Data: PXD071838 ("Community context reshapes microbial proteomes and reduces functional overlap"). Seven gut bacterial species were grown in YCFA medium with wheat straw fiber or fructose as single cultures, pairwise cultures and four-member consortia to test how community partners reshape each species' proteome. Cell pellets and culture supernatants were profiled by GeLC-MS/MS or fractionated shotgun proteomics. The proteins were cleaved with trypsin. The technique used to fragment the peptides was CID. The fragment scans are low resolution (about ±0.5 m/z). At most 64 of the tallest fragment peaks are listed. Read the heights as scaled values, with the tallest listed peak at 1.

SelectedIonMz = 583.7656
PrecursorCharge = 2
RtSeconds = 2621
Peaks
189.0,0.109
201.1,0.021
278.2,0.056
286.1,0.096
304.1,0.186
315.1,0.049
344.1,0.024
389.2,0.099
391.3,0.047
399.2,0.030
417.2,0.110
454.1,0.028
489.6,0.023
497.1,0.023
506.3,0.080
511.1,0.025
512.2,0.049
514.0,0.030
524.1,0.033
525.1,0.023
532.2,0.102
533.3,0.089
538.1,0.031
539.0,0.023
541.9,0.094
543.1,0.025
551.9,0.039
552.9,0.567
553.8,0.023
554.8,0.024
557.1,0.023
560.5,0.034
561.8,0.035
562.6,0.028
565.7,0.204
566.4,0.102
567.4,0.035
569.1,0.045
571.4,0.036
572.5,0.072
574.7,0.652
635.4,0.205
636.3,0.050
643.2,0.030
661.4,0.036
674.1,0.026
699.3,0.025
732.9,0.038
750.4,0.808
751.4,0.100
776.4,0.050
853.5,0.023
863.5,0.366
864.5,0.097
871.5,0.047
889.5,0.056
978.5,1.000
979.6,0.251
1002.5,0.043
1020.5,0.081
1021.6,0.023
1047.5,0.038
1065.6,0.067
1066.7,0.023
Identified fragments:
ion	m/z
b2	189.0
y2	278.2
b3-H2O	286.1
b3	304.1
a4	389.2
y3	391.3
b4-H2O	399.2
b4	417.2
y4	506.3
b5	532.2
precursor-H2O++	574.7
y5	635.4
y5 iso1	636.3
b6-H2O	643.2
b6	661.4
y6	750.4
y6 iso1	751.4
b7	776.4
y7	863.5
y7 iso1	864.5
b8-H2O	871.5
b8	889.5
y8	978.5
y8 iso1	979.6
b9-H2O	1002.5
b9	1020.5
b9 iso1	1021.6
y9-H2O	1047.5
y9	1065.6
y9 iso1	1066.7
Rank 1: TSDLDEDLMK
Certainty: secure
Modifications: none | Molecular formula: C47H79N11O21S | Theoretical neutral mass: 1165.5173 Da | Explained intensity: 71% | Cleavages seen: 9 of 9 | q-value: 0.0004 | Organism: Butyrivibrio fibrisolvens